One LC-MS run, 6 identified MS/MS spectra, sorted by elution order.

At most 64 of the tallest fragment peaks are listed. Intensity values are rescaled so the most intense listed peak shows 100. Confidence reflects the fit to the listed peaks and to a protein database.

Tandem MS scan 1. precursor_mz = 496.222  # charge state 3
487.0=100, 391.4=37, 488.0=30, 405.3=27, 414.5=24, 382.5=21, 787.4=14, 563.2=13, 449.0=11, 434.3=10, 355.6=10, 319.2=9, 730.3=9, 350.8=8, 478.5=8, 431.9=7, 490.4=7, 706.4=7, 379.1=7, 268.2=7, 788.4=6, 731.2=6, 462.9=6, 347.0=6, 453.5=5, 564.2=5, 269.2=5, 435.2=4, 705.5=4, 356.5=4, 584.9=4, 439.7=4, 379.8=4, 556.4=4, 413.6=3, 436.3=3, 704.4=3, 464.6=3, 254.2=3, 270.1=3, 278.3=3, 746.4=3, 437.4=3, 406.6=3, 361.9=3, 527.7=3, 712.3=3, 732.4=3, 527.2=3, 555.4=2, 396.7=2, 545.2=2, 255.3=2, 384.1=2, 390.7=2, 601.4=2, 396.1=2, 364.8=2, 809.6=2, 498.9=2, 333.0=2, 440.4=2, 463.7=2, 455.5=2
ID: ERDLTDGHEN[Deamidated]GSR
Confidence: 0.99
Runners-up: nothing close
Mods: deamidation on N10
Formula: C57H91N21O26
Cleavages seen: 6 of 12
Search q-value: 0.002
Order not fixed by the main ion series: E1-L4, T5-D6, G11-R13
Labelled peaks:
487.0=100 <y9++>, 391.4=37 <?>, 488.0=30 <?>, 405.3=27 <?>, 414.5=24 <?>, 382.5=21 <?>, 787.4=14 <b7+>, 563.2=13 <y5+>, 449.0=11 <?>, 434.3=10 <y4+>, 355.6=10 <?>, 319.2=9 <y3+>, 730.3=9 <b6+>, 350.8=8 <?>, 478.5=8 <?>, 431.9=7 <?>, 490.4=7 <?>, 706.4=7 <?>, 379.1=7 <?>, 268.2=7 <b2-H2O+>, 788.4=6 <b7+ isotope>, 731.2=6 <?>, 462.9=6 <?>, 347.0=6 <?>, 453.5=5 <?>, 564.2=5 <y5+ isotope>, 269.2=5 <?>, 435.2=4 <?>, 705.5=4 <?>, 356.5=4 <?>, 584.9=4 <?>, 439.7=4 <?>, 379.8=4 <?>, 556.4=4 <?>, 413.6=3 <?>, 436.3=3 <?>, 704.4=3 <?>, 464.6=3 <?>, 254.2=3 <?>, 270.1=3 <?>, 278.3=3 <?>, 746.4=3 <?>, 437.4=3 <?>, 406.6=3 <?>, 361.9=3 <?>, 527.7=3 <?>, 712.3=3 <?>, 732.4=3 <?>, 527.2=3 <?>, 555.4=2 <?>, 396.7=2 <?>, 545.2=2 <y5-H2O+>, 255.3=2 <?>, 384.1=2 <?>, 390.7=2 <?>, 601.4=2 <?>, 396.1=2 <?>, 364.8=2 <?>, 809.6=2 <?>, 498.9=2 <?>, 333.0=2 <?>, 440.4=2 <?>, 463.7=2 <?>, 455.5=2 <?>

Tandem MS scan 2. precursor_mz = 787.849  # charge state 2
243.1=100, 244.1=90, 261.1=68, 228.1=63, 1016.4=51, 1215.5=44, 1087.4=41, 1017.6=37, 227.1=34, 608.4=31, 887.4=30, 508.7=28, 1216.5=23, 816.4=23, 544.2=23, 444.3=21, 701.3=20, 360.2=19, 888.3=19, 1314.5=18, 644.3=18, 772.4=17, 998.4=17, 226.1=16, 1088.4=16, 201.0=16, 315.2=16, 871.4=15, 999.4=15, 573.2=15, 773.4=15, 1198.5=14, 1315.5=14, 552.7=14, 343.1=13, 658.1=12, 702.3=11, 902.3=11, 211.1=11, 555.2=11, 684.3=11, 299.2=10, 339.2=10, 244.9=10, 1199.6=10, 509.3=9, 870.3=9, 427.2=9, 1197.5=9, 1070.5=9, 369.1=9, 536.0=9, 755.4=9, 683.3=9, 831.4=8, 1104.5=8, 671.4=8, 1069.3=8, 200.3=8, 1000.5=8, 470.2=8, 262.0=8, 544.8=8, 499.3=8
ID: ANEEKEDAEAQVQN
Confidence: 0.95
Runners-up: nothing close
Mods: none
Formula: C62H99N19O29
Cleavages seen: 8 of 13
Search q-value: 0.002
Order not fixed by the main ion series: A1-E3, E4-E6, Q13-N14
Labelled peaks:
243.1=100 <y2-H2O+>, 244.1=90 <?>, 261.1=68 <y2+>, 228.1=63 <?>, 1016.4=51 <b9+>, 1215.5=44 <b11+>, 1087.4=41 <b10+>, 1017.6=37 <?>, 227.1=34 <?>, 608.4=31 <b11++>, 887.4=30 <b8+>, 508.7=28 <b9++>, 1216.5=23 <b11+ isotope>, 816.4=23 <b7+>, 544.2=23 <a5+ or b10++>, 444.3=21 <b4+ or b8++>, 701.3=20 <b6+>, 360.2=19 <y3+>, 888.3=19 <b8+ isotope>, 1314.5=18 <b12+>, 644.3=18 <?>, 772.4=17 <?>, 998.4=17 <b9-H2O+>, 226.1=16 <?>, 1088.4=16 <b10+ isotope>, 201.0=16 <?>, 315.2=16 <b3+>, 871.4=15 <?>, 999.4=15 <?>, 573.2=15 <?>, 773.4=15 <?>, 1198.5=14 <b11-NH3+>, 1315.5=14 <b12+ isotope>, 552.7=14 <?>, 343.1=13 <y3-NH3+>, 658.1=12 <?>, 702.3=11 <b6+ isotope>, 902.3=11 <?>, 211.1=11 <?>, 555.2=11 <b5-NH3+>, 684.3=11 <b6-NH3+>, 299.2=10 <?>, 339.2=10 <?>, 244.9=10 <?>, 1199.6=10 <b11-NH3+ isotope>, 509.3=9 <?>, 870.3=9 <b8-NH3+>, 427.2=9 <b4-NH3+>, 1197.5=9 <b11-H2O+>, 1070.5=9 <b10-NH3+>, 369.1=9 <?>, 536.0=9 <?>, 755.4=9 <?>, 683.3=9 <b6-H2O+>, 831.4=8 <?>, 1104.5=8 <?>, 671.4=8 <?>, 1069.3=8 <?>, 200.3=8 <?>, 1000.5=8 <?>, 470.2=8 <y4-H2O+>, 262.0=8 <?>, 544.8=8 <?>, 499.3=8 <?>

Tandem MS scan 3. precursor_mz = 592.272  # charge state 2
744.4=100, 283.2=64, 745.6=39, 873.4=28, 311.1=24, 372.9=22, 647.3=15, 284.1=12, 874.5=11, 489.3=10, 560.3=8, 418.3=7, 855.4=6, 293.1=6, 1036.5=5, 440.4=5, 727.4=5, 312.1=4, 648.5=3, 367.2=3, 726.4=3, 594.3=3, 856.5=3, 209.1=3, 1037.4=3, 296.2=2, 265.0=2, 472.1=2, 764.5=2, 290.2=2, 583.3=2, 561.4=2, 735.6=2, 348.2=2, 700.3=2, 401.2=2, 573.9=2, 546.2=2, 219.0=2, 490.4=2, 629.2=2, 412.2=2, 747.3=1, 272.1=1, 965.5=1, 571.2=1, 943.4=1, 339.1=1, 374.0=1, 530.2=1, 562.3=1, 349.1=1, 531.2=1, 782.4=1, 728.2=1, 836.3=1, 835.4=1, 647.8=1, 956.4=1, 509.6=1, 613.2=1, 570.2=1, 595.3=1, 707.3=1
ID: FYEPSAAQDR
Confidence: 0.99
Runners-up: nothing close
Mods: none
Formula: C52H74N14O18
Cleavages seen: 8 of 9
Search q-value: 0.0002
Order not fixed by the main ion series: D9-R10
Labelled peaks:
744.4=100 <y7+>, 283.2=64 <a2+>, 745.6=39 <y7+ isotope>, 873.4=28 <y8+>, 311.1=24 <b2+>, 372.9=22 <y7++>, 647.3=15 <y6+>, 284.1=12 <?>, 874.5=11 <y8+ isotope>, 489.3=10 <y4+>, 560.3=8 <y5+>, 418.3=7 <y3+>, 855.4=6 <y8-H2O+>, 293.1=6 <b2-H2O+>, 1036.5=5 <y9+>, 440.4=5 <?>, 727.4=5 <y7-NH3+>, 312.1=4 <?>, 648.5=3 <?>, 367.2=3 <?>, 726.4=3 <y7-H2O+>, 594.3=3 <?>, 856.5=3 <?>, 209.1=3 <?>, 1037.4=3 <y9+ isotope>, 296.2=2 <?>, 265.0=2 <?>, 472.1=2 <?>, 764.5=2 <?>, 290.2=2 <y2+>, 583.3=2 <p-H2O++>, 561.4=2 <y5+ isotope>, 735.6=2 <?>, 348.2=2 <?>, 700.3=2 <?>, 401.2=2 <?>, 573.9=2 <?>, 546.2=2 <?>, 219.0=2 <?>, 490.4=2 <y4+ isotope>, 629.2=2 <?>, 412.2=2 <?>, 747.3=1 <?>, 272.1=1 <?>, 965.5=1 <?>, 571.2=1 <?>, 943.4=1 <?>, 339.1=1 <?>, 374.0=1 <?>, 530.2=1 <?>, 562.3=1 <?>, 349.1=1 <?>, 531.2=1 <?>, 782.4=1 <?>, 728.2=1 <y7-NH3+ isotope>, 836.3=1 <?>, 835.4=1 <?>, 647.8=1 <?>, 956.4=1 <?>, 509.6=1 <?>, 613.2=1 <?>, 570.2=1 <?>, 595.3=1 <?>, 707.3=1 <?>

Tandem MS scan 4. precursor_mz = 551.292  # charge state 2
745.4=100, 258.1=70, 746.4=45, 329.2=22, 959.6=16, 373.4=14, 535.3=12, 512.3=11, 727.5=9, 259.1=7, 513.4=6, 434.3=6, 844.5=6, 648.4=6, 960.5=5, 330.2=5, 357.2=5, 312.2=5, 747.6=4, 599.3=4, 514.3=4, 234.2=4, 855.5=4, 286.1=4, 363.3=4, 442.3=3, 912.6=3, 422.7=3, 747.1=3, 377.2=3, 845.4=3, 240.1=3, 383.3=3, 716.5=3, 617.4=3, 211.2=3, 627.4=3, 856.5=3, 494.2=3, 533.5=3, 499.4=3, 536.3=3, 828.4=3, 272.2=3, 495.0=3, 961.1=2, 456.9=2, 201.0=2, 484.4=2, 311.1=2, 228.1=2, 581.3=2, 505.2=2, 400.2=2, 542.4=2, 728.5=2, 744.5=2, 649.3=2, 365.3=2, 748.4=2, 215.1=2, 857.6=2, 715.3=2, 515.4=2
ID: AADVPLTAESK
Confidence: 0.99
Runners-up: nothing close
Mods: none
Formula: C47H80N12O18
Cleavages seen: 8 of 10
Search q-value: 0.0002
Order not fixed by the main ion series: S10-K11
Labelled peaks:
745.4=100 <y7+>, 258.1=70 <b3+>, 746.4=45 <y7+ isotope>, 329.2=22 <a4+>, 959.6=16 <y9+>, 373.4=14 <y7++>, 535.3=12 <y5+>, 512.3=11 <?>, 727.5=9 <y7-H2O+>, 259.1=7 <?>, 513.4=6 <?>, 434.3=6 <y4+>, 844.5=6 <y8+>, 648.4=6 <y6+>, 960.5=5 <y9+ isotope>, 330.2=5 <?>, 357.2=5 <b4+>, 312.2=5 <?>, 747.6=4 <?>, 599.3=4 <?>, 514.3=4 <?>, 234.2=4 <y2+>, 855.5=4 <?>, 286.1=4 <?>, 363.3=4 <y3+>, 442.3=3 <?>, 912.6=3 <?>, 422.7=3 <?>, 747.1=3 <?>, 377.2=3 <?>, 845.4=3 <y8+ isotope>, 240.1=3 <b3-H2O+>, 383.3=3 <?>, 716.5=3 <?>, 617.4=3 <?>, 211.2=3 <?>, 627.4=3 <?>, 856.5=3 <?>, 494.2=3 <?>, 533.5=3 <?>, 499.4=3 <?>, 536.3=3 <y5+ isotope>, 828.4=3 <?>, 272.2=3 <?>, 495.0=3 <?>, 961.1=2 <?>, 456.9=2 <?>, 201.0=2 <?>, 484.4=2 <?>, 311.1=2 <?>, 228.1=2 <?>, 581.3=2 <?>, 505.2=2 <?>, 400.2=2 <?>, 542.4=2 <?>, 728.5=2 <?>, 744.5=2 <?>, 649.3=2 <y6+ isotope>, 365.3=2 <?>, 748.4=2 <?>, 215.1=2 <?>, 857.6=2 <?>, 715.3=2 <?>, 515.4=2 <?>

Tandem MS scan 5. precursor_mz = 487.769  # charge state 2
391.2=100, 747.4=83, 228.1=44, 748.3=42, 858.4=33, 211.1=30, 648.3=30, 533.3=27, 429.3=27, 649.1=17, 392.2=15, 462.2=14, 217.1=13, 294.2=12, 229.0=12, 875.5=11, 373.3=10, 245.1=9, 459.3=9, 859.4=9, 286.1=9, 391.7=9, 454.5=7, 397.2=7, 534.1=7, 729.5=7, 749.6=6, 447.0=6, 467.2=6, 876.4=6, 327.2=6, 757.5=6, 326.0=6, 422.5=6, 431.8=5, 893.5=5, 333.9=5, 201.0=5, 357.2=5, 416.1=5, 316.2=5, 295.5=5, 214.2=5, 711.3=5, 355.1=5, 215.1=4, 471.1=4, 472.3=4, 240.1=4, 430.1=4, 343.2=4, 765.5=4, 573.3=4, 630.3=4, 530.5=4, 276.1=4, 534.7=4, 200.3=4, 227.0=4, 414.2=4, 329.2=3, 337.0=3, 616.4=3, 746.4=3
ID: VQVDAAPFK
Confidence: 0.99
Runners-up: nothing close
Mods: none
Formula: C45H71N11O13
Cleavages seen: 7 of 8
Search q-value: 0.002
Order not fixed by the main ion series: F8-K9
Labelled peaks:
391.2=100 <y3+>, 747.4=83 <y7+>, 228.1=44 <b2+>, 748.3=42 <y7+ isotope>, 858.4=33 <y8-NH3+>, 211.1=30 <b2-NH3+>, 648.3=30 <y6+>, 533.3=27 <y5+>, 429.3=27 <y8-H2O++>, 649.1=17 <?>, 392.2=15 <?>, 462.2=14 <y4+>, 217.1=13 <?>, 294.2=12 <y2+>, 229.0=12 <?>, 875.5=11 <y8+>, 373.3=10 <?>, 245.1=9 <?>, 459.3=9 <?>, 859.4=9 <y8-NH3+ isotope>, 286.1=9 <?>, 391.7=9 <?>, 454.5=7 <?>, 397.2=7 <?>, 534.1=7 <?>, 729.5=7 <y7-H2O+>, 749.6=6 <?>, 447.0=6 <?>, 467.2=6 <?>, 876.4=6 <y8+ isotope>, 327.2=6 <b3+>, 757.5=6 <?>, 326.0=6 <?>, 422.5=6 <?>, 431.8=5 <?>, 893.5=5 <?>, 333.9=5 <?>, 201.0=5 <?>, 357.2=5 <?>, 416.1=5 <?>, 316.2=5 <?>, 295.5=5 <?>, 214.2=5 <?>, 711.3=5 <?>, 355.1=5 <?>, 215.1=4 <?>, 471.1=4 <?>, 472.3=4 <?>, 240.1=4 <?>, 430.1=4 <?>, 343.2=4 <?>, 765.5=4 <?>, 573.3=4 <?>, 630.3=4 <y6-H2O+>, 530.5=4 <?>, 276.1=4 <?>, 534.7=4 <?>, 200.3=4 <?>, 227.0=4 <?>, 414.2=4 <a4+>, 329.2=3 <?>, 337.0=3 <?>, 616.4=3 <?>, 746.4=3 <?>

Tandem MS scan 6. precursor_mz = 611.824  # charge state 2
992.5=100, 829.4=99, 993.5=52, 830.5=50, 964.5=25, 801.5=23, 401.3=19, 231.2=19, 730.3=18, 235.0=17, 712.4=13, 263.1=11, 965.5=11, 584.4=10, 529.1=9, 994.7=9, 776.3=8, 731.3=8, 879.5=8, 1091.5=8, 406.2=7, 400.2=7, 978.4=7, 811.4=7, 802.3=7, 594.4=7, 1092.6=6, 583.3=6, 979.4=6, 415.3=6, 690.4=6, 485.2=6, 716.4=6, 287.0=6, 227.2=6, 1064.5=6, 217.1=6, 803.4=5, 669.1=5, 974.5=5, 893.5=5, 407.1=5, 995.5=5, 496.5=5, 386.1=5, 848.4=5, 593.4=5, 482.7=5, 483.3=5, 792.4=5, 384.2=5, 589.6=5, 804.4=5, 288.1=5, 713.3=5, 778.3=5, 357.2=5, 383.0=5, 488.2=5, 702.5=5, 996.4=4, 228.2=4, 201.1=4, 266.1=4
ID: ISRGDGGSVYVL
Confidence: 0.99
Runners-up: nothing close
Mods: none
Formula: C53H87N15O18
Cleavages seen: 6 of 11
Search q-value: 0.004
Order not fixed by the main ion series: I1-S2, G4-D5, G6-S8, V11-L12
Labelled peaks:
992.5=100 <b10+>, 829.4=99 <b9+>, 993.5=52 <b10+ isotope>, 830.5=50 <b9+ isotope>, 964.5=25 <a10+>, 801.5=23 <a9+>, 401.3=19 <?>, 231.2=19 <y2+>, 730.3=18 <b8+>, 235.0=17 <?>, 712.4=13 <b8-H2O+>, 263.1=11 <?>, 965.5=11 <?>, 584.4=10 <?>, 529.1=9 <b5+>, 994.7=9 <?>, 776.3=8 <?>, 731.3=8 <b8+ isotope>, 879.5=8 <?>, 1091.5=8 <?>, 406.2=7 <?>, 400.2=7 <?>, 978.4=7 <?>, 811.4=7 <b9-H2O+>, 802.3=7 <?>, 594.4=7 <?>, 1092.6=6 <?>, 583.3=6 <?>, 979.4=6 <?>, 415.3=6 <?>, 690.4=6 <?>, 485.2=6 <?>, 716.4=6 <?>, 287.0=6 <?>, 227.2=6 <?>, 1064.5=6 <?>, 217.1=6 <?>, 803.4=5 <?>, 669.1=5 <?>, 974.5=5 <b10-H2O+>, 893.5=5 <?>, 407.1=5 <?>, 995.5=5 <?>, 496.5=5 <?>, 386.1=5 <a4+>, 848.4=5 <y9-H2O+>, 593.4=5 <?>, 482.7=5 <?>, 483.3=5 <?>, 792.4=5 <?>, 384.2=5 <?>, 589.6=5 <?>, 804.4=5 <?>, 288.1=5 <?>, 713.3=5 <?>, 778.3=5 <?>, 357.2=5 <b3+>, 383.0=5 <?>, 488.2=5 <?>, 702.5=5 <?>, 996.4=4 <?>, 228.2=4 <?>, 201.1=4 <b2+>, 266.1=4 <?>

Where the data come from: This sample is of Arabidopsis thaliana origin. Recorded for this sample: genotype: DCS6 overexpression (YFP tag); treatment: immunoprecipitation bait DCS6 (YFP tag). Digest: trypsin. The peptide ions were fragmented by HCD; the mass spectrometer was Orbitrap Fusion. Fragment masses are of low resolution, good to about 0.5 m/z.